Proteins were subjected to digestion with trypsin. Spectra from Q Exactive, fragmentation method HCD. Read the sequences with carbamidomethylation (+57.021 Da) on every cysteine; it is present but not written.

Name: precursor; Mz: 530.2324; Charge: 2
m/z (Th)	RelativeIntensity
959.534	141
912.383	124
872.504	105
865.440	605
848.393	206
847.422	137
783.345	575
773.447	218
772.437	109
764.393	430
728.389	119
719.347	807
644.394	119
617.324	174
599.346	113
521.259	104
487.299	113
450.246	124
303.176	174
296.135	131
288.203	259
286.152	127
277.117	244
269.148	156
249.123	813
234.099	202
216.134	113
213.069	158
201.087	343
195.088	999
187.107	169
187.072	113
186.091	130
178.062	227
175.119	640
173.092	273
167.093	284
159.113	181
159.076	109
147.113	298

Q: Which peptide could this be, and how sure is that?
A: FEGEM[Oxidation]FQR (almost certain, 99%)

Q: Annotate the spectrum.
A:
- 175.119: y1
- 303.176: y2
- 450.246: y3
- 783.345: y6
- 912.383: y7
- 277.117: b2
- 286.152: y2-NH3
- 719.347: y6-CH4SO
- 848.393: y7-CH4SO
- 249.123: a2
Another precursor seems to contribute: GHTFAEELR, 2+, precursor 530.26. Ions: b2 195.088, y2 288.203, b3 296.135, y5 617.324, y6 764.393, y7 865.440